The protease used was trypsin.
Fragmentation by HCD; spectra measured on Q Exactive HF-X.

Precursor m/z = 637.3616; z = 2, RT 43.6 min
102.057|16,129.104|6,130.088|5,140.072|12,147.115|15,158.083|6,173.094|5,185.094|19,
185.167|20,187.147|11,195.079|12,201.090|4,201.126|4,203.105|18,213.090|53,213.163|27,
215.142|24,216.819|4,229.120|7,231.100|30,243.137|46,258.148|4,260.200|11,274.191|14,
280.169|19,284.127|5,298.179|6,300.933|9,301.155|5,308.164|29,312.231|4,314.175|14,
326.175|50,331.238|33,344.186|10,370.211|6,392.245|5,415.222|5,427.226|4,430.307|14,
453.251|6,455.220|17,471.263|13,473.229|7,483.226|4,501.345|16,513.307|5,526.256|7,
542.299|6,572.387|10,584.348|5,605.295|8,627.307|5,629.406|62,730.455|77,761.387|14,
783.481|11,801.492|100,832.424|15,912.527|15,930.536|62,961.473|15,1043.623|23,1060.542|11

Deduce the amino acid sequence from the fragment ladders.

With a charge of 2+, the precursor at m/z 637.3616 amounts to 1272.709 Da as a neutral molecule.

y ladder from the C-terminus, baseline water + proton = 19.018:
y1 147.115: +128.097 = K
y2 260.200: +113.085 = L/I
y3 331.238: +71.038 = A
y4 430.307: +99.069 = V
y5 501.345: +71.038 = A
y6 572.387: +71.042 = A
y7 629.406: +57.019 = G
y8 730.455: +101.049 = T
y9 801.492: +71.037 = A
y10 930.536: +129.044 = E
y11 1043.623: +113.087 = L/I
From the last y ion up to MH+: 230.09 = maybe E + T, or M + V; order not shown

b series, read from the N-terminus, beginning at a proton (1.007):
b2 231.100: +230.093 = maybe E + T, or M + V; order not shown
b3 344.186: +113.086 = L/I
b4 473.229: +129.043 = E

What the steps support is [230.093]LEATGAAVALK; they leave the rest open. I and L are not distinguished.

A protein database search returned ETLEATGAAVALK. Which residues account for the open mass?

230.093 Da is ET, whose residues add up to 230.090.
Peptide mass: 1272.693 Da (calculated).

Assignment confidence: 99%
Peaks accounted for: {"y1": 147.12, "y2": 260.20, "y3": 331.24, "y4": 430.31, "y5": 501.35, "y6": 572.39, "y7": 629.41, "y8": 730.46, "y9": 801.49, "y10": 930.54, "y11": 1043.62, "b2": 231.10, "b3": 344.19, "b4": 473.23, "y1-H2O": 129.10, "y1-NH3": 130.09, "y9-H2O": 783.48, "y9-H2O++": 392.25, "y10-H2O": 912.53, "y11-H2O++": 513.31, "b2-H2O": 213.09, "b3-H2O": 326.18, "b4-H2O": 455.22, "b5-H2O": 526.26, "b6-H2O": 627.31, "a1": 102.06, "a2": 203.11, "int(AT)": 173.09, "int(TL-CO)": 187.15, "int(EA)": 201.09, "int(TL)": 215.14, "int(LE)": 243.14, "int(ATGA)": 301.16, "int(LEA)": 314.18, "int(TLEA)": 415.22}
Likely also present: VLVEAGVSEDVR [z=2] - b2 213.16, y2 274.19, b3 312.23, y5 605.30, y7 761.39, y8 832.42, y9 961.47, y10 1060.54